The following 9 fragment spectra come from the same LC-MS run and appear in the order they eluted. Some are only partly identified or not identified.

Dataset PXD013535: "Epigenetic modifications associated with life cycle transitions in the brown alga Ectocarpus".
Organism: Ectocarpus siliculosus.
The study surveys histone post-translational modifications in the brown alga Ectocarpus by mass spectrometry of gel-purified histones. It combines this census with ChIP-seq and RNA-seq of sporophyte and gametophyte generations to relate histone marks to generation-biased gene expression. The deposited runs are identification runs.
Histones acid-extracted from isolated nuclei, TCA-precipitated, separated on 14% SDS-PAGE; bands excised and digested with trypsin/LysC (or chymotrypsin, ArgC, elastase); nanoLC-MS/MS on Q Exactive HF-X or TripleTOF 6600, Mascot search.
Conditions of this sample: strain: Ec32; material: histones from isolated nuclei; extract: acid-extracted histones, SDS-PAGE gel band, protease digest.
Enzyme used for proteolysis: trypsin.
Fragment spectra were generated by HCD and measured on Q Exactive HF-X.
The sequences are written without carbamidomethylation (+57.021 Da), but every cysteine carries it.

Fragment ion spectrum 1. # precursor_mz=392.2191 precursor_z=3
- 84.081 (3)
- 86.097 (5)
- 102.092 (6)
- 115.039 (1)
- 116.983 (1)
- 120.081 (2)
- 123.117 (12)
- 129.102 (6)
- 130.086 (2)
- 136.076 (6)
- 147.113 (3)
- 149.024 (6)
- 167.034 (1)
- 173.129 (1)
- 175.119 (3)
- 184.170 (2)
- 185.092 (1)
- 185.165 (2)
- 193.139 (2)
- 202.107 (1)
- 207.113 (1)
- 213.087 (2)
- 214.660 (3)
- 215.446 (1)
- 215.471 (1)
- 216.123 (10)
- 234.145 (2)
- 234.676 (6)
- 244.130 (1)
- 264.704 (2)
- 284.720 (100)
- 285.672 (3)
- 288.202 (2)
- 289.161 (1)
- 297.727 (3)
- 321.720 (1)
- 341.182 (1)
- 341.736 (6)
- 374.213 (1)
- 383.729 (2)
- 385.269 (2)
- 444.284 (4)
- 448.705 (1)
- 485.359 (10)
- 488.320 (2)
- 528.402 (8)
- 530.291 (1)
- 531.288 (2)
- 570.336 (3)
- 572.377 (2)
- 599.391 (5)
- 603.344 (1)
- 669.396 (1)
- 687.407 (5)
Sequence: KAEATADSLIR, probable, 90%
Monoisotopic mass: 1173.6354 Da | Protein match: Uncharacterized protein (Esi_0085_0094, D7G7U7)
Peaks accounted for:
84.081: imm(K-NH3)
86.097: imm(L/I)
175.119: y1
288.202: y2
488.320: y4
603.344: y5

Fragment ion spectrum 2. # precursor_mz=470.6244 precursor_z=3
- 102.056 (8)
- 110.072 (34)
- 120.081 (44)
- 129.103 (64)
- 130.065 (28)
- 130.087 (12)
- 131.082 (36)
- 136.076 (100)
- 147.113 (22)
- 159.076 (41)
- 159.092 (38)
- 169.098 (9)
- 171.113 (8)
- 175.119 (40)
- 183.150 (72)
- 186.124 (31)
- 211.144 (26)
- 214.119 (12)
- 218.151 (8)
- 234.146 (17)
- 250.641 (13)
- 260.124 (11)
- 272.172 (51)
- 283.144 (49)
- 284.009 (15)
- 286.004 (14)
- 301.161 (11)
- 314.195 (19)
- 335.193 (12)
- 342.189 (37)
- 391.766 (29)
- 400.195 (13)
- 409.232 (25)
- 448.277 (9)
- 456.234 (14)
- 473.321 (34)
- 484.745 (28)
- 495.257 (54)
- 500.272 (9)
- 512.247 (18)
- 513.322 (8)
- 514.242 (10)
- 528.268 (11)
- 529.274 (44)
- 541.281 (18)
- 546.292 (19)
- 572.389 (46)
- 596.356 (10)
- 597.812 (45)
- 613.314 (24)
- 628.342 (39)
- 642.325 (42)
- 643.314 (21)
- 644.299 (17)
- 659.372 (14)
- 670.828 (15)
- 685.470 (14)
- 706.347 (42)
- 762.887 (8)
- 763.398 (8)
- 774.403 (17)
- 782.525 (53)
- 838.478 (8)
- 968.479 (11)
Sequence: KAGSANVPIVGIKR, probable, 90%
Monoisotopic mass: 1408.8514 Da | Protein match: Uncharacterized protein (Esi_0009_0011, D8LTK7)
Peaks accounted for:
175.119: y1
391.766: y7(2+)
473.321: y4
512.247: b6-NH3
529.274: b6
572.389: y5
628.342: b7
685.470: y6
782.525: y7
838.478: b9

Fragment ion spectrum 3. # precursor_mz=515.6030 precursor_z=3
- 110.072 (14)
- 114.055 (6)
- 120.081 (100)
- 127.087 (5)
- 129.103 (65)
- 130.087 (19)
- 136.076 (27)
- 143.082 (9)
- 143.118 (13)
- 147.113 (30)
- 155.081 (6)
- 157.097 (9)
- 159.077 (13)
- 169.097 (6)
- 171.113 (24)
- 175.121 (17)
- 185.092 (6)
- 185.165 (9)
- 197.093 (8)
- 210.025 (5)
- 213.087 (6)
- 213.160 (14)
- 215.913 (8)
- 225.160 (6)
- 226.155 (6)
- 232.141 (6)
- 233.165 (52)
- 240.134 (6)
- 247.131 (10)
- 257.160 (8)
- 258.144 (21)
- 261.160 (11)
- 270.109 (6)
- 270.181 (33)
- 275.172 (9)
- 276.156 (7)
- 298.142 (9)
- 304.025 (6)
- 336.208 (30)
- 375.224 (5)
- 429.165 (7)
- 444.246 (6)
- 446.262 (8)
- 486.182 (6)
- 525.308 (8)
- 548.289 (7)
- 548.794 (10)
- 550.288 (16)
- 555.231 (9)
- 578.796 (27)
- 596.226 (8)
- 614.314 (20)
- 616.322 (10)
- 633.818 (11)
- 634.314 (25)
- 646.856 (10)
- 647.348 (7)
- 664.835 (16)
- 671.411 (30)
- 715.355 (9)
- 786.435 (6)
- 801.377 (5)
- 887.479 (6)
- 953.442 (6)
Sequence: FLQGPDTDPKAVEK, confident, 99%
Monoisotopic mass: 1543.7882 Da | Protein match: Aureochrome 3 (AUR3, D8LT99)
Peaks accounted for:
120.081: imm(F)
127.087: internal-GP-CO
129.103: y1-H2O
130.087: y1-NH3
143.118: internal-AV-CO
147.113: y1
155.081: internal-GP
171.113: internal-AV
185.092: internal-PD-CO
213.087: internal-PD
226.155: internal-PK
233.165: a2
258.144: y2-H2O
261.160: b2
270.109: internal-GPD
276.156: y2
336.208: y6(2+)
375.224: y3
429.165: internal-PDTD
444.246: y8(2+)
446.262: y4
525.308: internal-PKAVE
550.288: y10(2+)
578.796: y11(2+)
633.818: y12-H2O(2+)
634.314: y12-NH3(2+)
671.411: y6
786.435: y7
887.479: y8
953.442: b9-H2O

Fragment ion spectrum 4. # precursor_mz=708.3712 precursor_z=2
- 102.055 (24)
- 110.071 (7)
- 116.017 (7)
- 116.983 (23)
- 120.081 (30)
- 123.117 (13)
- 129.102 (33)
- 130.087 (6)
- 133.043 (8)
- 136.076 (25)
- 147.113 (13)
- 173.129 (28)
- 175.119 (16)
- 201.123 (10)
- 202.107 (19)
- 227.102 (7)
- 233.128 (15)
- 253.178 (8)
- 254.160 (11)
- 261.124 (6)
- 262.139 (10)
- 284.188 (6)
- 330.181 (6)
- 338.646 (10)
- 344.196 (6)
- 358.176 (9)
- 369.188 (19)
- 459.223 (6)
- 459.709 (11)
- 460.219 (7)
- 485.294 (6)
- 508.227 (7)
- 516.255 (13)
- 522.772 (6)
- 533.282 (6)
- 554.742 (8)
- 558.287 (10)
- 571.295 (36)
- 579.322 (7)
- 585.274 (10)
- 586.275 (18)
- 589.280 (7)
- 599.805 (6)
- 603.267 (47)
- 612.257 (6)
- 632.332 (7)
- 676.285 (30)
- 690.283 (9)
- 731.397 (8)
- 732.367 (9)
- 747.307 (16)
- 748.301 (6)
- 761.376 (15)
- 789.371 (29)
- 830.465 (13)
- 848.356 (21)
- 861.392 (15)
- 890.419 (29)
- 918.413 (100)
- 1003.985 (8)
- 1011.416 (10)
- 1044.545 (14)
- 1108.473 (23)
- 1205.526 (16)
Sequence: GGSGLDVVVADIADK, probable, 90%
Monoisotopic mass: 1414.7304 Da | Protein match: NADH:ubiquinone oxidoreductase intermediate-associated protein 30 domain-containing protein (Esi_0322_0034, D8LL63)
Peaks accounted for:
129.102: y1-H2O
130.087: y1-NH3
147.113: y1
262.139: y2
558.287: a7
579.322: y11(2+)
586.275: b7
632.332: y6
731.397: y7
830.465: y8
1044.545: y10

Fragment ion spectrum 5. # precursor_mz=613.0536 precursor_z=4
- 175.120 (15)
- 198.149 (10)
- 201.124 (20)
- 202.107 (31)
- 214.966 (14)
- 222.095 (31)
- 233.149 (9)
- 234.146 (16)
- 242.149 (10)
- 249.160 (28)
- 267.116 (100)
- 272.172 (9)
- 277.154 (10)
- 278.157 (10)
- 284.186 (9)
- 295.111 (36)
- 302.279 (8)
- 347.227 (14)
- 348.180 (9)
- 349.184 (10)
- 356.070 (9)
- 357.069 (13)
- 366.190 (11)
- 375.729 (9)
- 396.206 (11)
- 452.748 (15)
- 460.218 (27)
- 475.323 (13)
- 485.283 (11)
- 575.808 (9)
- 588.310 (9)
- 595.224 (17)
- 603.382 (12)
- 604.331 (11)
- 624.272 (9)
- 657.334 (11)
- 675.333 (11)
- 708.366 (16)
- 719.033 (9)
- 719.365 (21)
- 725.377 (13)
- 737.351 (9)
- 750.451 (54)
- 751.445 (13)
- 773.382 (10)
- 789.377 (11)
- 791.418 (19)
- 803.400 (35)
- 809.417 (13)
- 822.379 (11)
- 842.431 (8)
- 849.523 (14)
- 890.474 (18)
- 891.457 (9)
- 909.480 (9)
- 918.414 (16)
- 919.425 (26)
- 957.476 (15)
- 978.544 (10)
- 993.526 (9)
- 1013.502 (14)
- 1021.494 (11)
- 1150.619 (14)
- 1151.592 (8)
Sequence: MYIQDKVEEYGDEVFQKLSK, confident, 99%
Monoisotopic mass: 2448.1883 Da | Protein match: ferredoxin--NADP(+) reductase (Esi_0112_0005, D8LCX8)
Peaks accounted for:
234.146: y2
267.116: a2
295.111: b2
347.227: y3
375.729: y6(2+)
475.323: y4
575.808: y10(2+)
603.382: y5
657.334: y11(2+)
719.033: y18(3+)
719.365: y18(3+) 13C
750.451: y6
773.382: y19(3+)
849.523: y7
891.457: y15-NH3(2+)
957.476: y16(2+)
978.544: y8
1021.494: y17(2+)
1150.619: y10

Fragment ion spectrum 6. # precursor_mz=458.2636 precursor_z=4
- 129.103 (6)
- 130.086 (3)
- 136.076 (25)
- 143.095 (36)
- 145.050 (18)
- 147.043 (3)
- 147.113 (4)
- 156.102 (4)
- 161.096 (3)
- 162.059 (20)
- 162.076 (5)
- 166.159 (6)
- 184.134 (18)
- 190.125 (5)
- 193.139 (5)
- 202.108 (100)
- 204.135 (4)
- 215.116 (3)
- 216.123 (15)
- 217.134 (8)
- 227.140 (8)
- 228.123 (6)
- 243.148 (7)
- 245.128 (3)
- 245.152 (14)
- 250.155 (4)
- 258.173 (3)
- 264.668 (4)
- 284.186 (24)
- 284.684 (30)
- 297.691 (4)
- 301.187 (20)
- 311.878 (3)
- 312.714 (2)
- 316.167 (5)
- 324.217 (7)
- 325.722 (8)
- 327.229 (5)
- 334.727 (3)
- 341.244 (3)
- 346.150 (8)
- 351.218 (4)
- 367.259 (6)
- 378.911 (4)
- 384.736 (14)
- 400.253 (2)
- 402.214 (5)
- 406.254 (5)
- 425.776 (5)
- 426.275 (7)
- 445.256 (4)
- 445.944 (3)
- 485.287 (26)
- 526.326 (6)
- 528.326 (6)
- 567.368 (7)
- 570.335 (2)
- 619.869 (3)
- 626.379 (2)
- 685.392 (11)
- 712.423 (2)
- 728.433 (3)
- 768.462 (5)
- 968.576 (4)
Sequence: YPFALVDKVLHFVPGK, probable, 90%
Monoisotopic mass: 1829.0240 Da | Protein match: Beta-hydroxyacyl-ACP dehydratase (Esi_0309_0028, D7FWP0)
Peaks accounted for:
129.103: y1-H2O
130.086: y1-NH3
136.076: imm(Y)
147.113: y1
204.135: y2
301.187: y3
400.253: y4
570.335: y10(2+)
619.869: y11(2+)

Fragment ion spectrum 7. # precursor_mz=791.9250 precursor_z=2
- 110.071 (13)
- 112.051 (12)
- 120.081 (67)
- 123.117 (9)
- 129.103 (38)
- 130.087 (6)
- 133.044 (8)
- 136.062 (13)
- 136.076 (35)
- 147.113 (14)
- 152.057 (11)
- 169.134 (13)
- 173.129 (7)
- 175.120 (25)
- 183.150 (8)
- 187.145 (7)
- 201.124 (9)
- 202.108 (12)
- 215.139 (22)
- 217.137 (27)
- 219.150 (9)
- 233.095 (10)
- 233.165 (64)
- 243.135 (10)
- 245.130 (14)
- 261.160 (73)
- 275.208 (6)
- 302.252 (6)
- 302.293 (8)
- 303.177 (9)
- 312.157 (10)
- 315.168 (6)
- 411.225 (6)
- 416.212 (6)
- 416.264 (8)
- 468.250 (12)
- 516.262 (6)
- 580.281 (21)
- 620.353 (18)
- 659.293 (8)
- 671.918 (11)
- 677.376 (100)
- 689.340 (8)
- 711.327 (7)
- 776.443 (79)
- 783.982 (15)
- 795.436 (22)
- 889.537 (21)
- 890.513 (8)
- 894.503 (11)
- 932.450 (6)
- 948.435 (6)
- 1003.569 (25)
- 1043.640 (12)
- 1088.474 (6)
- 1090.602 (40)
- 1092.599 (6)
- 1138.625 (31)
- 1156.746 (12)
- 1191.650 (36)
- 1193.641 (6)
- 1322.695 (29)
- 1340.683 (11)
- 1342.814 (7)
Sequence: LFMTSNLVGGFIQR, confident, 99%
Monoisotopic mass: 1581.8337 Da | Protein match: Eukaryotic elongation factor-1 B gamma (EEF1Bgamma, D7G6C4)
Peaks accounted for:
120.081: imm(F)
175.120: y1
233.095: internal-MT
233.165: a2
261.160: b2
303.177: y2
315.168: internal-SNL
416.212: internal-TSNL
416.264: y3
580.281: b5
620.353: y5
677.376: y6
776.443: y7
1003.569: y9
1090.602: y10
1191.650: y11
1322.695: y12
Another precursor seems to contribute: IMSDPFVGTLTFTR (2+), giving y7 795.436, y8 894.503, y10 1138.625, y12 1340.683

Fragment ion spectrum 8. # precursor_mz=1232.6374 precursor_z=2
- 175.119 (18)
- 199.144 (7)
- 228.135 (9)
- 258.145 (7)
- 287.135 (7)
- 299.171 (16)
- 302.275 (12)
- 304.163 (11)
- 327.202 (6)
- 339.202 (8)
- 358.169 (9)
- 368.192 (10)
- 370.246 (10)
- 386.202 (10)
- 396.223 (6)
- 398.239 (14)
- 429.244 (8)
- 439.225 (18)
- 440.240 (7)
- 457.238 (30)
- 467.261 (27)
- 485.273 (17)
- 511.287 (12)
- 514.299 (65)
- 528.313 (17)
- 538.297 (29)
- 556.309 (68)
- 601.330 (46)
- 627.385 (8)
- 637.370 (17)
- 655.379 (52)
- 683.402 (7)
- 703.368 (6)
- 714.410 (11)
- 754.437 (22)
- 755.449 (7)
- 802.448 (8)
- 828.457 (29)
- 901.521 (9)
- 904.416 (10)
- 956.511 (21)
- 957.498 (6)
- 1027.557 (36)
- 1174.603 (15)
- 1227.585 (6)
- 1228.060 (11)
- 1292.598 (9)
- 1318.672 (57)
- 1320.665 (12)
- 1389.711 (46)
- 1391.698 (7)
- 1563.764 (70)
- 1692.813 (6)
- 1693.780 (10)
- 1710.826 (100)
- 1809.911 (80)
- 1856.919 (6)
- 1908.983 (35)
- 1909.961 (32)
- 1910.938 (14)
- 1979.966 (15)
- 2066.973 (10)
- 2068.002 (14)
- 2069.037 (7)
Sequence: VVAGASAVVFCASGFAQNLSPIER(me), possible, 50% / VVAGASAVVFCASGFAQNLSPIE(me)R, possible, 40%
Protein match: NAD(P)-binding domain-containing protein (Esi_0120_0054, D7FIH3)
Peaks accounted for (best match):
199.144: b2
228.135: internal-NL
258.145: internal-SAV
287.135: internal-AGAS
299.171: internal-VAGA
327.202: b4
370.246: a5
398.239: b5
467.261: b6-H2O
485.273: b6
511.287: y4-NH3
528.313: y4
538.297: b7-H2O
556.309: b7
627.385: a8
637.370: b8-H2O
655.379: b8
754.437: b9
901.521: b10
1174.603: y23-NH3(2+)
1563.764: y14
1692.813: y15-H2O
1693.780: y15-NH3
1710.826: y15
1809.911: y16
1908.983: y17

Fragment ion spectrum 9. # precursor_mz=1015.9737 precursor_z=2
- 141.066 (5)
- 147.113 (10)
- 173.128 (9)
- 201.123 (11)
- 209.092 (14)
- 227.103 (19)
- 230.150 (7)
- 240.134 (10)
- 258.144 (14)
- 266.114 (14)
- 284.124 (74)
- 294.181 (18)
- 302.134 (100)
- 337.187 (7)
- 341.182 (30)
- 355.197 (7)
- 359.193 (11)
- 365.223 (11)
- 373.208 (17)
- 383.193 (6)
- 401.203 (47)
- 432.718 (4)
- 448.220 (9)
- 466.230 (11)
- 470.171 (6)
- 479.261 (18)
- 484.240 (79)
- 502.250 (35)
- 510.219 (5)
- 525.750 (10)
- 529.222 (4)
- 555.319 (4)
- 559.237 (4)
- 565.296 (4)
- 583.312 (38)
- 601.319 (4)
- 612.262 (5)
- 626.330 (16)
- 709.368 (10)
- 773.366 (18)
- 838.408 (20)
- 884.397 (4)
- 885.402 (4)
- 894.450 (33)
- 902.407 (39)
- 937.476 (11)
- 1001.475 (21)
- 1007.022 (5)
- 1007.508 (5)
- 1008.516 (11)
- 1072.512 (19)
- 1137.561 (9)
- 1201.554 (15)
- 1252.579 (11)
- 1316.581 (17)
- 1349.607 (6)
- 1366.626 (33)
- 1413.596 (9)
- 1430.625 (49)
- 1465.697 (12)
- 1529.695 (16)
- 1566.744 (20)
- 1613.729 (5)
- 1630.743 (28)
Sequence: (ac)-TTGVTVNDEAVEM(ox)FNAFK, confident, 99%
Monoisotopic mass: 2029.9303 Da | Protein match: ADF-H domain-containing protein (Esi_0349_0021, D7FYP5)
Peaks accounted for:
147.113: y1
173.128: internal-VT-CO
201.123: internal-VT
227.103: b2-H2O
240.134: internal-TGV-H2O
258.144: internal-TGV
284.124: b3-H2O
294.181: y2
302.134: b3
359.193: internal-TGVT
373.208: a4
383.193: b4-H2O
401.203: b4
479.261: y4
484.240: b5-H2O
502.250: b5
583.312: b6-H2O
601.319: b6
626.330: y5
709.368: y6-CH4SO
773.366: y6
838.408: y7-CH4SO
884.397: y7-H2O
885.402: y16-NH3(2+)
902.407: y7
937.476: y8-CH4SO
1001.475: y8
1008.516: y9-CH4SO
1072.512: y9
1137.561: y10-CH4SO
1201.554: y10
1252.579: y11-CH4SO
1316.581: y11
1366.626: y12-CH4SO
1413.596: y12-NH3
1430.625: y12
1465.697: y13-CH4SO
1529.695: y13
1566.744: y14-CH4SO
1630.743: y14